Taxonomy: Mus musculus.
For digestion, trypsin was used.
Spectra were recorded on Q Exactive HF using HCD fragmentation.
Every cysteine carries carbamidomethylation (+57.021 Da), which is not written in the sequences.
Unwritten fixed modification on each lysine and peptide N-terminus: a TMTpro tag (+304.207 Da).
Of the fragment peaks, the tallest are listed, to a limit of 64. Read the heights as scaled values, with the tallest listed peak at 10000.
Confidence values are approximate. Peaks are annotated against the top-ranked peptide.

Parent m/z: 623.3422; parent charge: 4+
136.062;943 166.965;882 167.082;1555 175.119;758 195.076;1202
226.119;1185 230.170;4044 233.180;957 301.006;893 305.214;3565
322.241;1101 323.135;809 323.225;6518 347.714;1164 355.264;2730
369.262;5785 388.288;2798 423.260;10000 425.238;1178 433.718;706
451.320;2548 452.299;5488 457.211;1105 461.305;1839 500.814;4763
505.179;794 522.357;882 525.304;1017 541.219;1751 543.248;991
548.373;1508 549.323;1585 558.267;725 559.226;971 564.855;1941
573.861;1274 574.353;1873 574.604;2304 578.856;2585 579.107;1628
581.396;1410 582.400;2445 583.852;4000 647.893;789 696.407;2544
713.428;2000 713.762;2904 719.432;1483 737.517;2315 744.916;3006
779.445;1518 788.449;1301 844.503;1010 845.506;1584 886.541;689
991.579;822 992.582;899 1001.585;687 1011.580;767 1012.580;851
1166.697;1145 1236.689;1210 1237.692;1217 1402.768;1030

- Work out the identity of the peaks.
  451.320 [y1]; 522.357 [y2]; 500.814 [y6^2+]; 737.517 [b1]; 369.262 [b1^2+]; 886.541 [y5-NH3]; 1166.697 [y8-H3PO4]; 583.852 [y8-H3PO4^2+]; 696.407 [y10-H3PO4^2+]; 452.299 [b3-H3PO4^2+]; 564.855 [b5-H3PO4^2+]; 305.214 [intact tag]

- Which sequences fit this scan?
  KPS(ph)PQPS(ph)PPRQAK
Assignment confidence: 99%

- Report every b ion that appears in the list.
  b1.